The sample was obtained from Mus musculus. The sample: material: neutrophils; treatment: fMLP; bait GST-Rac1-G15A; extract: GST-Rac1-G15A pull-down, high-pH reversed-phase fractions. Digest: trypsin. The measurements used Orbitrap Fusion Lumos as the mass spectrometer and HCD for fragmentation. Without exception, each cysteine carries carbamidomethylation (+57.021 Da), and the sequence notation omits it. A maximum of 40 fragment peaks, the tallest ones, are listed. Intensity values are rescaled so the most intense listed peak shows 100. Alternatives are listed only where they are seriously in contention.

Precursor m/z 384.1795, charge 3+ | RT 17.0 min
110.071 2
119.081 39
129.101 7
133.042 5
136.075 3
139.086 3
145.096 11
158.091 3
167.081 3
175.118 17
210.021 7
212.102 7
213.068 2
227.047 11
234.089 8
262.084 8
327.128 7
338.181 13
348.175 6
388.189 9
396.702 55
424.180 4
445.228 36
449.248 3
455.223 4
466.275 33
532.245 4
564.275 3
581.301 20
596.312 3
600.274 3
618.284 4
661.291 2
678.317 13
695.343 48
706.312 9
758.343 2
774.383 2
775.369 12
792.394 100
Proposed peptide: TCPPNDKYR
Posterior probability: 0.99
Modified residues: only the fixed ones
Chemical formula: C48H75N15O16S
Explained intensity: 79%
Protein's organism: Mus musculus
Residues the ladder does not order: T1-C2
Peak labels:
- 133.042: imm(C(cam))
- 136.075: imm(Y)
- 158.091: y1-NH3
- 175.118: y1
- 212.102: int. PN
- 234.089: a2
- 262.084: b2
- 327.128: int. PND
- 338.181: y2
- 348.175: y5++
- 388.189: y6-NH3++
- 396.702: y6++
- 424.180: int. PPND
- 445.228: y7++
- 449.248: y3-NH3
- 455.223: int. PNDK
- 466.275: y3
- 564.275: y4-NH3
- 581.301: y4
- 618.284: int. PNDKY
- 678.317: y5-NH3
- 695.343: y5
- 774.383: y6-H2O
- 775.369: y6-NH3
- 792.394: y6